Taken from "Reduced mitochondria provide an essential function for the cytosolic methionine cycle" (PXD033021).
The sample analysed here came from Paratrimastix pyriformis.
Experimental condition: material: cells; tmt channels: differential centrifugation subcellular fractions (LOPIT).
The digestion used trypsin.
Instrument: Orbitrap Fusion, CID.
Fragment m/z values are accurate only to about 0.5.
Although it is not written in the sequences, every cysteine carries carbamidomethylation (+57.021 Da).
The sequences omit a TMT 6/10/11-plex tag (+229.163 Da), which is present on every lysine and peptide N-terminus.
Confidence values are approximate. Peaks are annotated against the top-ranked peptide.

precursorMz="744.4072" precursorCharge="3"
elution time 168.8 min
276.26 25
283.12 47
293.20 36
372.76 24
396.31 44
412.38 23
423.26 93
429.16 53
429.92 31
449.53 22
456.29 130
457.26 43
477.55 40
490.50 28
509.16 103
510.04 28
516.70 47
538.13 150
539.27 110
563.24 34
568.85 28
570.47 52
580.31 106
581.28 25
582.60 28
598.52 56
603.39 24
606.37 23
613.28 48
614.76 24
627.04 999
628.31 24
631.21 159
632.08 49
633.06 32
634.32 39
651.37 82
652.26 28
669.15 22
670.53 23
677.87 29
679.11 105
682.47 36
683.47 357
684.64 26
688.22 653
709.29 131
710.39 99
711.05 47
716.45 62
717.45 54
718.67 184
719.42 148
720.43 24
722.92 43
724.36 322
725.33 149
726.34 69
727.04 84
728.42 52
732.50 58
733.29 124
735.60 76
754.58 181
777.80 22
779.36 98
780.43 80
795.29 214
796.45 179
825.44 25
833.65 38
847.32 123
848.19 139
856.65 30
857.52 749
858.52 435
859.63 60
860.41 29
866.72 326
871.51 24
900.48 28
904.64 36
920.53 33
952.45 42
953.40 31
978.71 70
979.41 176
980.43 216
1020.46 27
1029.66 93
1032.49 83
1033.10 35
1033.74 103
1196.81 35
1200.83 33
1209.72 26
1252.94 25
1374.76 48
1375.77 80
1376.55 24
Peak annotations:
423.26  y3 +FTR
538.13  y4 +D
724.36  y5 +W
795.29  y6 +A
979.41  y8 +LA
1374.76  y12
688.22  y12^2+
631.21  b4
857.52  b6 +LI
627.04  b10^2+
683.47  b11^2+ +L
718.67  b12^2+ +A
754.58  b13^2+ +A
847.32  b14^2+ +W
613.28  b4-18
632.08  b4 isotope
725.33  y5 isotope
858.52  b6 isotope
Proposed sequence: NDTALIPANILAAWDFTR [0.99]
Mods: only the fixed ones | Formula: C99[13C]4H160N25[15N]O29 | Precursor mass error: +2.2 ppm | Cleavages seen: 8 of 17 | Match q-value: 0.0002 | From protein: Run domain Beclin-1 interacting and cysteine-rich containing protein (PAPYR_7236, A0ABQ8UDF6) | Position in protein: 1037-1054 | Taxon: Paratrimastix pyriformis | Observed mass: 2230.200 Da | Residues whose order the peaks leave open: N1-A4, P7-I10, F16-R18